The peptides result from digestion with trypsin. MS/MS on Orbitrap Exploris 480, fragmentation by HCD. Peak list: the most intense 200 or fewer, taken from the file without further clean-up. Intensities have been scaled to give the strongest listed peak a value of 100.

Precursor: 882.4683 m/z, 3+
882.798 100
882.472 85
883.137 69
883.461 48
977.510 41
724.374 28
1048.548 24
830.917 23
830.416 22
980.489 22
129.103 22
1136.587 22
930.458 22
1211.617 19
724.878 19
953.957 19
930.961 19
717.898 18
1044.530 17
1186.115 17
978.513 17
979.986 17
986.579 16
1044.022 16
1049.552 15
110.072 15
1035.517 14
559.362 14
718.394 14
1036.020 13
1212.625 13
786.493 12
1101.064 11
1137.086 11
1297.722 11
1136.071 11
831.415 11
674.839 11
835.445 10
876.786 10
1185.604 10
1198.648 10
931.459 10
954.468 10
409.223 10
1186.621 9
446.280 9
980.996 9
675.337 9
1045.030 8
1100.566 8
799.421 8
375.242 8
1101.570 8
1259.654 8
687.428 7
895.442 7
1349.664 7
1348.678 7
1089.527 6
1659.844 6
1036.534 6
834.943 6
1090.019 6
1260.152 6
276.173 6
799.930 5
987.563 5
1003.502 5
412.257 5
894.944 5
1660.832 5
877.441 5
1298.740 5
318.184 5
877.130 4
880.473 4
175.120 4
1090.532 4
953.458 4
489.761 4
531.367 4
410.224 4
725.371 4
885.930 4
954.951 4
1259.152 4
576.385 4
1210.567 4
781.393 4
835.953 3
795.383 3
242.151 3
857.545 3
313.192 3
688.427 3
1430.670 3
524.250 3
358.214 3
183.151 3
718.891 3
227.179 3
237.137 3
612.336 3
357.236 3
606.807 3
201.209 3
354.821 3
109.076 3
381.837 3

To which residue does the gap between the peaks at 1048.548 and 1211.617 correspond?
Between the peaks lies a gap of 163.069, matching tyrosine (Y), for which the residue mass is 163.063.

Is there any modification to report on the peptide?
No reportable modification.

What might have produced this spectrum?
KFVALQVAEPDVHYAPVKEDAYR, probability 99%

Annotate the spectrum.
  175.120 y1
  409.223 y3
  524.250 y4
  781.393 y6
  880.473 y7
  977.510 y8
  1048.548 y9
  1211.617 y10
  1348.678 y11
  674.839 y11++
  724.374 y12++
  1659.844 y14
  830.416 y14++
  894.944 y15++
  930.458 y16++
  979.986 y17++
  1044.022 y18++
  1100.566 y19++
  1136.071 y20++
  1185.604 y21++
  1259.152 y22++
  276.173 b2
  375.242 b3
  446.280 b4
  559.362 b5
  687.428 b6
  786.493 b7
  857.545 b8
  986.579 b9
  1198.648 b11
  1297.722 b12
  717.898 b13++
  799.421 b14++
  834.943 b15++
  885.930 y15-H2O++
  1035.517 y18-NH3++
  357.236 b3-H2O
  358.214 b3-NH3
  531.367 a5
  876.786 precursor-NH3+++
  882.472 precursor+++
  237.137 internal VH
  242.151 internal LQ
  313.192 internal ALQ
  318.184 internal FVA
  412.257 internal VALQ
  110.072 H immonium
  410.224 y3 isotope
  675.337 y11++ isotope
  688.427 b6 isotope
  718.394 b13++ isotope
  718.891 b13++ 2nd isotope
  724.878 y12++ isotope
  799.930 b14++ isotope
  830.917 y14++ isotope
  831.415 y14++ 2nd isotope
  835.445 b15++ isotope
  835.953 b15++ 2nd isotope
  882.798 precursor+++ isotope
  883.137 precursor+++ 2nd isotope
  895.442 y15++ isotope
  930.961 y16++ isotope
  931.459 y16++ 2nd isotope
  978.513 y8 isotope
  980.489 y17++ isotope
  980.996 y17++ 2nd isotope
  1036.020 y18-NH3++ isotope
  1044.530 y18++ isotope
  1045.030 y18++ 2nd isotope
  1049.552 y9 isotope
  1101.064 y19++ isotope
  1101.570 y19++ 2nd isotope
  1186.115 y21++ isotope
  1186.621 y21++ 2nd isotope
  1212.625 y10 isotope
  1259.654 y22++ isotope
  1260.152 y22++ 2nd isotope

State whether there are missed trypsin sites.
2; cleavage was missed after K1 and K18.

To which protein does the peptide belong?
CBS domain protein (DEACI_1908, A0A8S0WND8), residues 67 to 89.